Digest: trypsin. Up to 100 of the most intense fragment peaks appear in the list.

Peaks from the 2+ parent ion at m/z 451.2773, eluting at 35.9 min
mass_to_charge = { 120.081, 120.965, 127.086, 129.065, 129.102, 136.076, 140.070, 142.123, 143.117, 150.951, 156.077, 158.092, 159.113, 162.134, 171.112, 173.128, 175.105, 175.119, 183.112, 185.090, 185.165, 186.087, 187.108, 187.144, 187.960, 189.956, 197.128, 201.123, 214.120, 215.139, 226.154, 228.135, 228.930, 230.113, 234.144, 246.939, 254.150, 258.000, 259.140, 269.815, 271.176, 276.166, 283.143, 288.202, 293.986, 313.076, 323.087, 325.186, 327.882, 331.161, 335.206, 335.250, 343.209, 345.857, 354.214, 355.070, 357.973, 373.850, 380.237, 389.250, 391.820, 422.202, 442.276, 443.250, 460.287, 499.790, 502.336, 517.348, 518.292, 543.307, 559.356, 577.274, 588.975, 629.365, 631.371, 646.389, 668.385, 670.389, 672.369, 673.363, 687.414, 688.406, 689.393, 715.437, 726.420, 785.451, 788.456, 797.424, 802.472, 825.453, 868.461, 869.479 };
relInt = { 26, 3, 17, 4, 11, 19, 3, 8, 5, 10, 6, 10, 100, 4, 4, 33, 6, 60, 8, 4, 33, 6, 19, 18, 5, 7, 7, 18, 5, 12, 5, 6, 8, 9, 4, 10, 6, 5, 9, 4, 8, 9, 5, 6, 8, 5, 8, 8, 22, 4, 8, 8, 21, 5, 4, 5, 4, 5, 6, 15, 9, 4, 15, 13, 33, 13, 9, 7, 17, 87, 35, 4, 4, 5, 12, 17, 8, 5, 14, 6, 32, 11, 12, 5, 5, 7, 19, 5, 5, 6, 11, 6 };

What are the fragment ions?
175.119 is y1 +R; 276.166 is y2 +T; 389.250 is y3 +L; 460.287 is y4 +A; 559.356 is y5 +V; 687.414 is y6 +Q; 788.456 is y7 +T; 215.139 is b2 +IT; 158.092 is y1-NH3; 259.140 is y2-NH3; 442.276 is y4-H2O; 271.176 is y5-H2O^2; 670.389 is y6-NH3; 335.206 is y6-H2O^2; 197.128 is b2-H2O; 325.186 is b3-H2O; 187.144 is a2

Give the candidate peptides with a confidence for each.
1. ITQVALTR, probability 99%

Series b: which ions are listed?
b2.